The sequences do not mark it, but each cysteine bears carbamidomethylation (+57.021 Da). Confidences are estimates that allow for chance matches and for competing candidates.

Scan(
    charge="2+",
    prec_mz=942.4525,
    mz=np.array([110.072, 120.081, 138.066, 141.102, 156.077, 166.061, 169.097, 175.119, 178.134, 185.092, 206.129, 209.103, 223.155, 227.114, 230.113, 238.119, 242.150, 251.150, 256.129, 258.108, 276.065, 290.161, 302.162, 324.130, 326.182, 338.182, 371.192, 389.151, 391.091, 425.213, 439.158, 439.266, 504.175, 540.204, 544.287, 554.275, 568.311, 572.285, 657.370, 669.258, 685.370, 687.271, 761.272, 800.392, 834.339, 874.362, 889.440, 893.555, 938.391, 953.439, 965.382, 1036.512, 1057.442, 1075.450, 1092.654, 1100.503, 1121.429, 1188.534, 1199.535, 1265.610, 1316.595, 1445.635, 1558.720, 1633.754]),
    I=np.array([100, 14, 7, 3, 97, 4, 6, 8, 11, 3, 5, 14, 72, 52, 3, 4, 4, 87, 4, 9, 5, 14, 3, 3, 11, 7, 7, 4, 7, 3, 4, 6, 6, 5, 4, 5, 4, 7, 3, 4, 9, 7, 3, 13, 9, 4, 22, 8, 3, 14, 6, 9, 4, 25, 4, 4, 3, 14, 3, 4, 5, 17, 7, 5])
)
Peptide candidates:
1) HLSSFLDCDLQELVAH: secure, 99%
Modifications: only the fixed ones
Elemental formula: C82H126N22O27S
Precursor error: +1.1 ppm
Intensity explained: 78%
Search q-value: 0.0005
Cleavage: one end was not made by the enzyme
Explained peaks:
ion	m/z
y1 +H	156.077
y2 +A	227.114
y3 +V	326.182
y4 +L	439.266
y5 +E	568.311
y10	1199.535
y14	1633.754
b2 +HL	251.150
b3 +S	338.182
b4 +S	425.213
b5 +F	572.285
b6 +L	685.370
b7 +D	800.392
b9 +CD	1075.450
b10 +L	1188.534
b11 +Q	1316.595
b12 +E	1445.635
b13 +L	1558.720
y1-H2O	138.066
y2-H2O	209.103
b5-H2O	554.275
b9-H2O	1057.442
a2	223.155
a5	544.287
a6	657.370
int QE-CO	230.113
int LQ	242.150
int QE	258.108
int DC	276.065
int LQE	371.192
int LDC	389.151
int DCD	391.091
int LDCD	504.175
imm(H)	110.072
imm(F)	120.081

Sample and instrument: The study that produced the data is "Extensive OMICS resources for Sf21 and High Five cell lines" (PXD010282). Species listed for the study: Spodoptera frugiperda and Trichoplusia ni. The sample: strain: Sf21; material: cells; extract: tryptic peptides, high pH reversed-phase prefractionated; method: MaxQuant Andromeda peak list, HCD FTMS. Cleavage enzyme: trypsin. Processing: isotope clusters collapsed and converted to charge 1; other peaks left as measured.